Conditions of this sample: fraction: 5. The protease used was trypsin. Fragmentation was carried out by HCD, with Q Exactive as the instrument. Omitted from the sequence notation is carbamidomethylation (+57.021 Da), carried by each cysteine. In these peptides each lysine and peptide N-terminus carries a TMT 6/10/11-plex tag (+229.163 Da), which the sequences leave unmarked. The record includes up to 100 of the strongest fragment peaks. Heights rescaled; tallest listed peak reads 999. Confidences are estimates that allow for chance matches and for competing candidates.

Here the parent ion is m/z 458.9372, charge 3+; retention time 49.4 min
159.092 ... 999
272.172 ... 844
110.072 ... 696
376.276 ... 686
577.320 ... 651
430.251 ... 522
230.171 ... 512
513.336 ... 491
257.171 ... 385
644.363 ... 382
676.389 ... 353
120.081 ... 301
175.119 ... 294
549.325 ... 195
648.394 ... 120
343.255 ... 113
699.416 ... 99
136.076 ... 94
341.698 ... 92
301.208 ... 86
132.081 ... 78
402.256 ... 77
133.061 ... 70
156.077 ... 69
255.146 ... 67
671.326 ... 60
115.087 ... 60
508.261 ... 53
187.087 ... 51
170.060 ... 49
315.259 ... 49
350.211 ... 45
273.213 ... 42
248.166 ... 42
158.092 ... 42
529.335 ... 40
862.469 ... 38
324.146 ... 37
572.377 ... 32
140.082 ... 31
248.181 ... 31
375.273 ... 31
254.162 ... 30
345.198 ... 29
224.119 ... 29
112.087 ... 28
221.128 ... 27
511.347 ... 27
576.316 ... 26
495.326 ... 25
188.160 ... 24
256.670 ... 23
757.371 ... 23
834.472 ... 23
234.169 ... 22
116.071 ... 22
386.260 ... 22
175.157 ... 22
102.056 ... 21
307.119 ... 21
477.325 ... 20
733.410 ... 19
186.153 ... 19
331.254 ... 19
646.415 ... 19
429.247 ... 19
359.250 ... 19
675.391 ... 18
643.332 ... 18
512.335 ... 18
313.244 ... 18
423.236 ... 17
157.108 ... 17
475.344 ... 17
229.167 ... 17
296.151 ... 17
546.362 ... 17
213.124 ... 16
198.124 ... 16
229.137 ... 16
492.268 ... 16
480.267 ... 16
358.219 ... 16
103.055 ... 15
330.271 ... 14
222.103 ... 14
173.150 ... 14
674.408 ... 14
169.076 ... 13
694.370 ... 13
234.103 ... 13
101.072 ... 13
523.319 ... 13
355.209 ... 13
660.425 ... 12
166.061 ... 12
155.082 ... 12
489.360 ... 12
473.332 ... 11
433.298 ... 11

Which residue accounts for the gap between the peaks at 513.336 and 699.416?
It works out to 186.080, which fits tryptophan (W) (residue mass 186.079).

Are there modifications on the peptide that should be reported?
Nope.

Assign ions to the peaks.
102.056  Imm-E
110.072  Imm-H
120.081  Imm-F
159.092  Imm-W
230.171  whole tag
257.171  y2^2
273.213  a1
296.151  int. WH-28
301.208  b1
324.146  int. WH
341.698  y3-17^2
350.211  y3^2
359.250  y1-17
376.276  y1
402.256  a2
430.251  b2
495.326  y2-18
513.336  y2
549.325  a3
577.320  b3
648.394  a4
676.389  b4
699.416  y3
834.472  a5
862.469  b5

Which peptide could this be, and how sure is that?
AEFVWHK [98%]

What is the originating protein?
Sorting nexin 4 (SNX4, A0A669F8Y5), residues 166 to 172.

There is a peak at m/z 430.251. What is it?
What appears at m/z 430.251 is b2, namely the first 2 residues (AE), charge 1+.